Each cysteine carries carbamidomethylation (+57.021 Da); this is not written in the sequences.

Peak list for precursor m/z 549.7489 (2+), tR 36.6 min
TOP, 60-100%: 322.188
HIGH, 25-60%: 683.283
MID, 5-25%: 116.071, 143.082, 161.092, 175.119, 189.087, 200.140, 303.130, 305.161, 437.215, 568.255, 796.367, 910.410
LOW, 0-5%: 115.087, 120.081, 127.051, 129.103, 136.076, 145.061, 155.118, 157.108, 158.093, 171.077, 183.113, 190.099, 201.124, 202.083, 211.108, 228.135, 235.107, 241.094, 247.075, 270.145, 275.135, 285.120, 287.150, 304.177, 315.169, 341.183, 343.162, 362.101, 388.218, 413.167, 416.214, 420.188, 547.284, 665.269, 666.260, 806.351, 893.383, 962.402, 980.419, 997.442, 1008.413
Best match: TSNLDMDFR [0.99]
Calculated monoisotopic mass: 1097.4812 Da
Protein match: Phospholipid transfer protein (PLTP, P55058)
Measured neutral mass: 1097.483 Da
Order not fixed by the main ion series: none
Peak annotations:
  322.188 y2
  683.283 y5
  568.255 y4
  161.092 a2
  910.410 y7
  175.119 y1
  200.140 int(NL-CO)
  189.087 b2
  796.367 y6
  305.161 y2-NH3
  437.215 y3
  303.130 b3
  893.383 y7-NH3
  202.083 int(SN)
  228.135 int(NL)
  120.081 imm F
  158.093 y1-NH3
  285.120 b3-H2O
  171.077 b2-H2O
  980.419 y8-NH3
  997.442 y8
  666.260 y5-NH3
  362.101 int(DMD)
  343.162 int(NLD)
  420.188 y3-NH3
  416.214 b4
  304.177 y2-H2O
  388.218 a4
  247.075 int(DM)
  665.269 y5-H2O
  275.135 a3
  157.108 y1-H2O
  315.169 int(SNL)

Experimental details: In terms of species, the sample is from Homo sapiens. Fragmentation mode: HCD.